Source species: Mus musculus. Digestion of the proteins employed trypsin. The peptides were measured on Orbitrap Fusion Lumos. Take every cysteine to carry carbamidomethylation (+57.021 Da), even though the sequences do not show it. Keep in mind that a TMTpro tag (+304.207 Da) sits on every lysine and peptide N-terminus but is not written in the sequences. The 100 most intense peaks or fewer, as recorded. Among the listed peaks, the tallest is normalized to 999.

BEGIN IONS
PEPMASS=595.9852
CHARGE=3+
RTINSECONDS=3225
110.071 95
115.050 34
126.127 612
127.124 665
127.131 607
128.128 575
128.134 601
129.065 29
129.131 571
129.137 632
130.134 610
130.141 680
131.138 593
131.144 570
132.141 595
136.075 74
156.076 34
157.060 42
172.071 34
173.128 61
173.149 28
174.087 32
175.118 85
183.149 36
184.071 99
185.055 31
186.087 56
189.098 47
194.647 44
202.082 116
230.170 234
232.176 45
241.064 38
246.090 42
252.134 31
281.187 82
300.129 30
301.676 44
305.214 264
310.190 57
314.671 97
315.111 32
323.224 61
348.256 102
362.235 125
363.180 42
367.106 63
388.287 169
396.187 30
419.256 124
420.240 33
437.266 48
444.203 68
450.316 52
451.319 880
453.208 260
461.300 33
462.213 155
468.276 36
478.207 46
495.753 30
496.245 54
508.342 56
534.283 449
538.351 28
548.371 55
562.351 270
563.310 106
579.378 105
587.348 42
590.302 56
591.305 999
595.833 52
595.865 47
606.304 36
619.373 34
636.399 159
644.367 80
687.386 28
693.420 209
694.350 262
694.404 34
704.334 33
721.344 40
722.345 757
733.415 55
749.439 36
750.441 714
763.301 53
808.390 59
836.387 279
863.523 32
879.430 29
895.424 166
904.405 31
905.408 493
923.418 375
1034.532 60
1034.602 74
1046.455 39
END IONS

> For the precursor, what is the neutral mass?
1784.934 Da, which is the difference m/z − 1.00728 multiplied by 3.

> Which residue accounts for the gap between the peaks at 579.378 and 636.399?
Subtraction gives 57.021, which matches the residue mass of glycine (G) (57.021).

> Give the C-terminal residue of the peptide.
Residue: lysine (K).

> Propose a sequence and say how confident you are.
1. GGDGMNSIGGGQK | 0.99

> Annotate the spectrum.
451.319 (y1), 579.378 (y2), 636.399 (y3), 693.420 (y4), 750.441 (y5), 863.523 (y6), 362.235 (b1), 419.256 (b2), 534.283 (b3), 591.305 (b4), 722.345 (b5), 836.387 (b6), 923.418 (b7), 562.351 (y2-NH3), 619.373 (y3-NH3), 310.190 (y3-NH3++), 733.415 (y5-NH3), 704.334 (b5-H2O), 905.408 (b7-H2O), 563.310 (a4), 694.350 (a5), 808.390 (a6), 895.424 (a7), 115.050 (internal-GG), 172.071 (internal-GGG), 174.087 (internal-NS-CO), 184.071 (internal-NS-H2O), 186.087 (internal-GQ), 202.082 (internal-NS), 246.090 (internal-MN), 300.129 (internal-GGGQ), 305.214 (whole tag), 126.127 (tag reporter), 127.124 (tag reporter), 127.131 (tag reporter), 128.128 (tag reporter), 128.134 (tag reporter), 129.131 (tag reporter), 129.137 (tag reporter), 130.134 (tag reporter), 130.141 (tag reporter), 131.138 (tag reporter), 131.144 (tag reporter), 132.141 (tag reporter)

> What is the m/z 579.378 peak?
m/z 579.378 is y2: the last 2 residues (QK), charge 1+.